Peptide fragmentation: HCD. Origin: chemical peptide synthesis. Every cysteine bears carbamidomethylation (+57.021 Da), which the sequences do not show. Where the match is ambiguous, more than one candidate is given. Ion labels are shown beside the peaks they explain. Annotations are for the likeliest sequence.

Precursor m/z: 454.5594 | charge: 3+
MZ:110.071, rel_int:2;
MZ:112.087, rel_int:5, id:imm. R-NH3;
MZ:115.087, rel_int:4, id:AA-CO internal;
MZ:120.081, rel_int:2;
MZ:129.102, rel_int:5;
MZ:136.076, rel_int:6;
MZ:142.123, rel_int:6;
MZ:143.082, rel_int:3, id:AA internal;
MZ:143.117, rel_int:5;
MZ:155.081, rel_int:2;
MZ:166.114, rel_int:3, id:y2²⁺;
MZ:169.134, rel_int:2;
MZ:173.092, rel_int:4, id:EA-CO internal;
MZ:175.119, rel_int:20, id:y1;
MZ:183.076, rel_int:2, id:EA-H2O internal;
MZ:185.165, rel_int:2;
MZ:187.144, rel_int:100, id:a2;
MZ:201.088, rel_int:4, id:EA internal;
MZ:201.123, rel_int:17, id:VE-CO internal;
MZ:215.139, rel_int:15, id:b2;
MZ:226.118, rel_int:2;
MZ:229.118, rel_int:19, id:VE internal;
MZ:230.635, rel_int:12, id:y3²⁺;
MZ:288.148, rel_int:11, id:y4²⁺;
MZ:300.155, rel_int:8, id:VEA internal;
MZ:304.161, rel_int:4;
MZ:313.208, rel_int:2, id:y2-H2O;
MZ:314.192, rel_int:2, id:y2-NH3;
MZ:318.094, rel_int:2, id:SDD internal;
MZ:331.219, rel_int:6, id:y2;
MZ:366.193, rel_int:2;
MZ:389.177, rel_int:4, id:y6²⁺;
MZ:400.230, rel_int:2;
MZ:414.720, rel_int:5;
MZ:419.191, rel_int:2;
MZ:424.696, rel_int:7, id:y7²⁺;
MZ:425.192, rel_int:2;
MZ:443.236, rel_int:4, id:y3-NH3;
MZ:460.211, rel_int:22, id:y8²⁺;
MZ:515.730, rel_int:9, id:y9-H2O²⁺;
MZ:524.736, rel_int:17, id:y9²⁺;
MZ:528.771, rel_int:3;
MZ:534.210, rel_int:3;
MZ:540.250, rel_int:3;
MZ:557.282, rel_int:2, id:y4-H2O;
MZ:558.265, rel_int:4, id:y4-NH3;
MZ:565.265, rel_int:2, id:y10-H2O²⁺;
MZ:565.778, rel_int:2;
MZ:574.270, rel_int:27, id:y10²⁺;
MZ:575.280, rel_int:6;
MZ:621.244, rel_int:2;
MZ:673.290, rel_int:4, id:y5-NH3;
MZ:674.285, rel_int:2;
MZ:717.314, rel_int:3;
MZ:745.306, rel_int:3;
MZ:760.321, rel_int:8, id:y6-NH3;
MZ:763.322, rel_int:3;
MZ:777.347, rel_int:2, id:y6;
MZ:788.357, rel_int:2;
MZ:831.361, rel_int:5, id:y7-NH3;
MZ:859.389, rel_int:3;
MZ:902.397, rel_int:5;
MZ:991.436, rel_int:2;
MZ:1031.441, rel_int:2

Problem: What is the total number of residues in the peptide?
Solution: Residues: 12.

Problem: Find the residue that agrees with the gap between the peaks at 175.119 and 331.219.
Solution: Taking the difference yields 156.100, in agreement with arginine (R), residue mass 156.101.

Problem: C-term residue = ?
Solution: Arginine, R.

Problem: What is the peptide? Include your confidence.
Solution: TIVEAASDDERR, probability 99%

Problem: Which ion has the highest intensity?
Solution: The ion observed at m/z 187.144 is a2. It represents the first 2 residues (TI), charge 1+, minus CO.

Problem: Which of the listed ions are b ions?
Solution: b2.

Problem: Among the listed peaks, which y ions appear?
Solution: y1, y2, y3, y4, y6, y7, y8, y9 and y10.